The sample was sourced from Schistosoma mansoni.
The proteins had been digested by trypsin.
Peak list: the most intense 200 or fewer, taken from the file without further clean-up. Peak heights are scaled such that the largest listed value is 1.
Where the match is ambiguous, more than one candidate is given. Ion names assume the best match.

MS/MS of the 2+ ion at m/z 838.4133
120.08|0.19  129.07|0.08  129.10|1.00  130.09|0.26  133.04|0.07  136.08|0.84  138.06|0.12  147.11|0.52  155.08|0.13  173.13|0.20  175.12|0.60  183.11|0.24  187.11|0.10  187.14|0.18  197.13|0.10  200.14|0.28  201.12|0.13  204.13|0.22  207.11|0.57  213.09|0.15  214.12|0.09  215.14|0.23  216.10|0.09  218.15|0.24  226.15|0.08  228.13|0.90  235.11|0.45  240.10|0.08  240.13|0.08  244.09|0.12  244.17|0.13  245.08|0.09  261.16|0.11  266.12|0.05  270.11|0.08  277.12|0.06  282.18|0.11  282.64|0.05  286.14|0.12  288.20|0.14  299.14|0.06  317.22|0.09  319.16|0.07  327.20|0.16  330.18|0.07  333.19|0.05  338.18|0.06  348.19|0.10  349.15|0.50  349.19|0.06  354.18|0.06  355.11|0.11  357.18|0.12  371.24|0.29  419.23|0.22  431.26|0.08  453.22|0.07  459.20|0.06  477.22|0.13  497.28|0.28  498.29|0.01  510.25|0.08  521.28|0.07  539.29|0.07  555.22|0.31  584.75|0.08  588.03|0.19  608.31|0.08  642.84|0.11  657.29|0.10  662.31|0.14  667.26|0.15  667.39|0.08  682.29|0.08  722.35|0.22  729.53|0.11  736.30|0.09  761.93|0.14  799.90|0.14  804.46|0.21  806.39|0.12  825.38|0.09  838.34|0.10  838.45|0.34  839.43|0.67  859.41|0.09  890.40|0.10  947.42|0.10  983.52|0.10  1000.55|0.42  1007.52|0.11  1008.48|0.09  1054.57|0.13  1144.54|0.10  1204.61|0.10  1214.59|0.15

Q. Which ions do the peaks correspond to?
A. 129.10: y1-H2O, 130.09: y1-NH3, 133.04: immonium C(cam), 136.08: immonium Y, 147.11: y1, 200.14: y2-H2O, 201.12: y2-NH3, 207.11: a2, 218.15: y2, 235.11: b2, 317.22: y3, 338.18: internal-THV, 349.15: b3, 431.26: y4, 459.20: internal-NLC[Carbamidomethyl]A, 667.39: y6, 890.40: b8-H2O, 983.52: y9, 1054.57: y10, 1214.59: y11

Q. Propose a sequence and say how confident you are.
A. AYNLC[Carbamidomethyl]ASQTHVNVAK (near certain)

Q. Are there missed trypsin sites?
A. Zero missed sites.

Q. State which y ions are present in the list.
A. y1, y2, y3, y4, y6, y9, y10 and y11.

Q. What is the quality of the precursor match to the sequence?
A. The theoretical value, m/z 838.4147, yields a relative error of -1.6 ppm.

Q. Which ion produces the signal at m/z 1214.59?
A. m/z 1214.59 is labelled y11, which refers to the last 11 residues (CASQTHVNVAK), charge 1+.